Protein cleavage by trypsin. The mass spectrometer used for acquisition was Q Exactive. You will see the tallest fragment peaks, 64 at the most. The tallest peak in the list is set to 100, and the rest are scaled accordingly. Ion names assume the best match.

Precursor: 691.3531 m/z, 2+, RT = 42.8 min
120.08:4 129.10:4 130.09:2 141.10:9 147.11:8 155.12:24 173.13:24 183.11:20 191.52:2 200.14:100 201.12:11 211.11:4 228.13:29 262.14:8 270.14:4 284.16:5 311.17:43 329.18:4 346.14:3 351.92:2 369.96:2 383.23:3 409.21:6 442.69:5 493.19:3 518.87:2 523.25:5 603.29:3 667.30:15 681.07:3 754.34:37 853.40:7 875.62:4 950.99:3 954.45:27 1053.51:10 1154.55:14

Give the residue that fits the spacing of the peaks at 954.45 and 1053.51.
That is a gap of 99.06, so it matches valine (V) (residue mass 99.07).

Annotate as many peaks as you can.
147.11 → y1 +K
262.14 → y2 +D
409.21 → y3 +F
523.25 → y4 +N
667.30 → y6 +GS
754.34 → y7 +S
853.40 → y8 +V
954.45 → y9 +T
1053.51 → y10 +V
1154.55 → y11 +T
228.13 → b2 +NI
329.18 → b3 +T
129.10 → y1-H2O
130.09 → y1-NH3
211.11 → b2-NH3
311.17 → b3-H2O
200.14 → a2
173.13 → int(TV-CO)
183.11 → int(TV-H2O)
201.12 → int(TV)
346.14 → int(SGSN)
120.08 → Imm-F

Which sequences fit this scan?
NITVTVSGSNFDK
Posterior probability: 0.99
Other contenders: none

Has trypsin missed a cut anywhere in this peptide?
Zero missed sites.

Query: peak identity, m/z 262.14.
The peak at m/z 262.14 is the ion y2, which here means the last 2 residues (DK), charge 1+.

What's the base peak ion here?
m/z 200.14 is labelled a2, which refers to the first 2 residues (NI), charge 1+, minus CO.

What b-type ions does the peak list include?
b2 and b3.